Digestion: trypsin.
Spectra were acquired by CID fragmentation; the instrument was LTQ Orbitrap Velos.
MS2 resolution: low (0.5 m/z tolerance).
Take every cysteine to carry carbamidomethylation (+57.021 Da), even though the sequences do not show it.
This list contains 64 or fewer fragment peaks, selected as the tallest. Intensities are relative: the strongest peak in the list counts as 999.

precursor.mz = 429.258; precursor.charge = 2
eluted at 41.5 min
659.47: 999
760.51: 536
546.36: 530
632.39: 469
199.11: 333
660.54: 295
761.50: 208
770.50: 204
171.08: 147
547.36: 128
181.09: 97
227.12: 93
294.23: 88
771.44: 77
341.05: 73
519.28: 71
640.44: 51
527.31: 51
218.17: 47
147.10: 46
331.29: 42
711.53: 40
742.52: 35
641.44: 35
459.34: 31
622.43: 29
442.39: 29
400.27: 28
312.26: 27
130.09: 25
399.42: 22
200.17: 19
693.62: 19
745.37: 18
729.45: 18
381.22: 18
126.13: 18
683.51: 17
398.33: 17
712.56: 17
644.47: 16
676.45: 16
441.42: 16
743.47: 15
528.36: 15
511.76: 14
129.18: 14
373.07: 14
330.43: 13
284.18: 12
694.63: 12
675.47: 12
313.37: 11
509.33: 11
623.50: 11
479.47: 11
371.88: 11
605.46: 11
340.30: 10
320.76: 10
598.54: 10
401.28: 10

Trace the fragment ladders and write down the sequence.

The precursor's neutral mass is 856.501 Da, given m/z 429.258 and charge 2+.

y fragments, read from the C-terminus, starting with one water and one proton (19.018):
y1 147.10: +128.08 = K/Q
y2 218.17: +71.07 = A
y3 331.29: +113.12 = L/I
y4 459.34: +128.05 = K/Q
y5 546.36: +87.02 = S
y6 659.47: +113.11 = L/I
y7 760.51: +101.04 = T
End of the y ladder to MH+: 97.00 = P

b series, reading in from the N-terminus, initial value a proton (1.007):
b2 199.11: +198.10 = perhaps P + T, or V + V (order unknown)
b3 312.26: +113.15 = L/I
b5 527.31: +215.05 = perhaps K/Q + S, or N + T (order unknown)
b6 640.44: +113.13 = L/I
b7 711.53: +71.09 = A
End of the b ladder to MH+ - H2O: 127.97 = K/Q

The peptide that matches is PTISQLAK, with a calculated mass of 856.502 Da. The steps do not tell L from I or K from Q, so the letters chosen there are not shown by the ladders.

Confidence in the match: 0.99
Fragment assignments:
y1-NH3: 130.09
y1: 147.10
a2: 171.08
b2-H2O: 181.09
b2: 199.11
y2: 218.17
b3-H2O: 294.23
b3: 312.26
y3: 331.29
y4-NH3: 442.39
y4: 459.34
b5: 527.31
y5: 546.36
y5 iso1: 547.36
b6-H2O: 622.43
b6-H2O iso1: 623.50
b6: 640.44
y6: 659.47
y6 iso1: 660.54
b7: 711.53
b7 iso1: 712.56
y7-H2O: 742.52
y7: 760.51
y7 iso1: 761.50